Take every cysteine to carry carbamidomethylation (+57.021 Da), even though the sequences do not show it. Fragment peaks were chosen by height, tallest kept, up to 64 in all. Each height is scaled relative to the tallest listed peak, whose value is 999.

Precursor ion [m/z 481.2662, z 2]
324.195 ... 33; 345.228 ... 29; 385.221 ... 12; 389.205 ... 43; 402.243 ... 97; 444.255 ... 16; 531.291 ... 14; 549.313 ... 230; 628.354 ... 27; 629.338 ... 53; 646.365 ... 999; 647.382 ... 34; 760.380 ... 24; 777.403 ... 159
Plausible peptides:
- ALMPFGGLR (very strong, 99%)
Modifications: none
Monoisotopic mass: 960.5215 Da
Share of listed intensity explained: 93%
Bonds covered: 5 of 8
Protein match: Formate acetyltransferase (Amuc_1543, B2ULH7)
Protein positions: 115-123
Measured neutral mass: 960.518 Da
Residues whose order the peaks leave open: A1-L2, G7-R9
Matched peaks: 345.228 [y3], 402.243 [y4], 549.313 [y5], 646.365 [y6], 777.403 [y7], 389.205 [y7++], 385.221 [y4-NH3], 629.338 [y6-NH3], 760.380 [y7-NH3]

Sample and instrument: Source species: Akkermansia muciniphila ATCC BAA-835. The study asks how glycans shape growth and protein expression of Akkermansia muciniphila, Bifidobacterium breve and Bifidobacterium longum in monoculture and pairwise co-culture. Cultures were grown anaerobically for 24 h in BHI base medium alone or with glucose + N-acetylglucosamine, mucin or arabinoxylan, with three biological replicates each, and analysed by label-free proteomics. Experimental condition: strain: ATCC BAA-835; treatment: monoculture; medium: BHI base medium; material: cell pellet; time: 24 h. Digested with trypsin. Analysis was carried out on timsTOF Pro.